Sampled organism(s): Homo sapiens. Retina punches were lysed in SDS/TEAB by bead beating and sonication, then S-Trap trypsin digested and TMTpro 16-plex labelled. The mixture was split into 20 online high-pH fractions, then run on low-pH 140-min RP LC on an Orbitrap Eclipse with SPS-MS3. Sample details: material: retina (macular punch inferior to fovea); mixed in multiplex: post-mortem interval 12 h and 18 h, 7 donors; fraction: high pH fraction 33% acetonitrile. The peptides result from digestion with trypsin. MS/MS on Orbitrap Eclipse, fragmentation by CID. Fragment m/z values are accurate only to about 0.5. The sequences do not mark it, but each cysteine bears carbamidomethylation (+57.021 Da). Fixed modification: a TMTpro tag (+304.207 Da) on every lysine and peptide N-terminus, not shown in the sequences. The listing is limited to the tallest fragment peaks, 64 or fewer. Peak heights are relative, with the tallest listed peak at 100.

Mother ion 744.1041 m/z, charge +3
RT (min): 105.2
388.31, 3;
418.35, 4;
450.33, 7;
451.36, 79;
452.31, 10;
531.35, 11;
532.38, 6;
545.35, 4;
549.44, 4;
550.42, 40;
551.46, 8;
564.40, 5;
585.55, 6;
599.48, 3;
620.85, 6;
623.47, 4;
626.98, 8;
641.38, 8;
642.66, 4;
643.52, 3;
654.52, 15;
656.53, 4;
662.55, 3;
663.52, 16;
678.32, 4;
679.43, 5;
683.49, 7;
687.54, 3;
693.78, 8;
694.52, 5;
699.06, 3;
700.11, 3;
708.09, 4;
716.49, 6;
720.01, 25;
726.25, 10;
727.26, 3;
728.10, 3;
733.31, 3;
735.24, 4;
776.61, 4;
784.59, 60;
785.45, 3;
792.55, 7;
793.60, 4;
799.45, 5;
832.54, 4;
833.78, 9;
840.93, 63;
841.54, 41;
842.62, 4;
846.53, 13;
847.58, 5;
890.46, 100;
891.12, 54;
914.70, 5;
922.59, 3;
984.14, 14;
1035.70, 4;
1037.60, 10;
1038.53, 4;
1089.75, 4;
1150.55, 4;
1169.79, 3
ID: NLPTIFVYLEGDIK
Match probability: 99%
Modified residues: only the fixed ones
Formula: C93[13C]14H170N18[15N]4O28
Calculated mass: 2229.2906 Da
Explained intensity: 36%
Bond coverage: 6 of 13
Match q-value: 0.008
Protein match: Phosducin-like protein 3 (PDCL3, Q9H2J4)
Species: Homo sapiens
Precursor neutral mass: 2229.290 Da
Residues the ladder does not order: N1-I5, Y8-G11
Identified fragments: b13(2+) (890.46); y1 (451.36); y12-H2O(2+) (840.93); y1 M+1 (452.31); b12(2+) (833.78); y8(2+) (620.85); y2 (564.40); y3 (679.43); y9(2+) (694.52); b7 (1089.75)